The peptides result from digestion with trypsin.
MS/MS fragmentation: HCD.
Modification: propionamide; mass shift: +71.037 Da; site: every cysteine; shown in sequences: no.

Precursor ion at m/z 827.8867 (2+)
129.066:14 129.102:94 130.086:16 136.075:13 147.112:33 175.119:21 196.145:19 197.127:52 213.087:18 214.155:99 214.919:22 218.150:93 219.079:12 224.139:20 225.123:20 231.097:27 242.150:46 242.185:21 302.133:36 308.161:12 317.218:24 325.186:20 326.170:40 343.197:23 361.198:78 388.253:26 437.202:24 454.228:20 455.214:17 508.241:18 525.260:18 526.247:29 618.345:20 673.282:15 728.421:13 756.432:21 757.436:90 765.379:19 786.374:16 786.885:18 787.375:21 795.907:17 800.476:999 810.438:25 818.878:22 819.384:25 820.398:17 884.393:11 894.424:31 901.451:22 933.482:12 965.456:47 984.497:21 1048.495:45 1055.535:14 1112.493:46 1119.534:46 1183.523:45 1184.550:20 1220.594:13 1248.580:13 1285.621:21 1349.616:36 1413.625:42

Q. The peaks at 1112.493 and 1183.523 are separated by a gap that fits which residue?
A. They sit 71.030 apart, and that matches alanine (A) (residue mass 71.037).

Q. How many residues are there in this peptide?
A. 15 amino acid residues.

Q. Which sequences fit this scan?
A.
* QLTEAM[Oxidation]EEM[Oxidation]TAAVAK [0.99]

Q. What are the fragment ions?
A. {"147.112": "y1 +K", "218.150": "y2 +A", "317.218": "y3 +V", "388.253": "y4 +A", "965.456": "y9", "1112.493": "y10 +M[Oxidation]", "1183.523": "y11 +A", "1413.625": "y13 +TE", "242.150": "b2 +QL", "343.197": "b3 +T", "129.102": "y1-H2O", "130.086": "y1-NH3", "1048.495": "y10-CH4SO", "1119.534": "y11-CH4SO", "1248.580": "y12-CH4SO", "1349.616": "y13-CH4SO", "224.139": "b2-H2O", "225.123": "b2-NH3", "325.186": "b3-H2O", "326.170": "b3-NH3", "454.228": "b4-H2O", "455.214": "b4-NH3", "525.260": "b5-H2O", "526.247": "b5-NH3", "673.282": "b6-NH3", "884.393": "b8-CH4SO", "214.155": "a2", "818.878": "precursor-H2O^2+", "302.133": "TEA internal", "819.384": "precursor-H2O^2+ iso1"}

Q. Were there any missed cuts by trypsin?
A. No site was missed.

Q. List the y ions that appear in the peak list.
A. y1, y2, y3, y4, y9, y10, y11 and y13.

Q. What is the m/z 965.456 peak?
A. The ion y9 accounts for m/z 965.456: the last 9 residues (EEMTAAVAK), charge 1+.